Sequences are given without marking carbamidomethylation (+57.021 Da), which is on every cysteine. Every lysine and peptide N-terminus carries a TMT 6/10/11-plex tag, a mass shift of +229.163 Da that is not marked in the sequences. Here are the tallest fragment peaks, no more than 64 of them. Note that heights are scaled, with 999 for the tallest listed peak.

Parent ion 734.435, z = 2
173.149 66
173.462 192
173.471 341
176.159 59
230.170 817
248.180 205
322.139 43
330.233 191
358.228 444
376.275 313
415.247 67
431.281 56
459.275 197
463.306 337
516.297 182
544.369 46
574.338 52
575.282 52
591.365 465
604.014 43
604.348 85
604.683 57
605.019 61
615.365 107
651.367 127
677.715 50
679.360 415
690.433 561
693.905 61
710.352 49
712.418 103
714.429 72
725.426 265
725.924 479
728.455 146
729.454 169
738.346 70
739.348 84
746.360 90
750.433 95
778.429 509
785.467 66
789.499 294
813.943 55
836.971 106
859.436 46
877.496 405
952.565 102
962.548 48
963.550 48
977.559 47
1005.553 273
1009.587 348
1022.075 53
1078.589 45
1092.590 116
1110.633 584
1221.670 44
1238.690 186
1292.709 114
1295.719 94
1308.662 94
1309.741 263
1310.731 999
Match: QTGYVVQSK (fairly confident)
Theoretical neutral mass: 1466.8499 Da
Explained intensity: 63%
Measured neutral mass: 1466.855 Da
Peak assignments: intact tag at 230.170 | internal-TGY at 322.139 | a1 at 330.233 | b1 at 358.228 | y1 at 376.275 | a2 at 431.281 | b2 at 459.275 | y2 at 463.306 | b3 at 516.297 | y3-NH3 at 574.338 | y3 at 591.365 | a4 at 651.367 | b4 at 679.360 | y4 at 690.433 | prec-H2O 2+ at 725.426 | prec-NH3 2+ at 725.924 | a5 at 750.433 | b5 at 778.429 | y5 at 789.499 | b6 at 877.496 | y6 at 952.565 | a7 at 977.559 | b7 at 1005.553 | y7 at 1009.587 | b8 at 1092.590 | y8 at 1110.633

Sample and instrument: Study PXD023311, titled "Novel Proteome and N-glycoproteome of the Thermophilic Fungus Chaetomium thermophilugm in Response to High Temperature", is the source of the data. Material from Thermochaetoides thermophila was analysed. Sample details: strain: CGMCC 3.17990; material: mycelium; medium: CCM medium; time: 3 days growth; temperature: 30, 50 and 55 °C mixed in one TMT set; fraction: 13. Digestion: trypsin. Fragment spectra were generated by HCD and measured on Q Exactive Plus.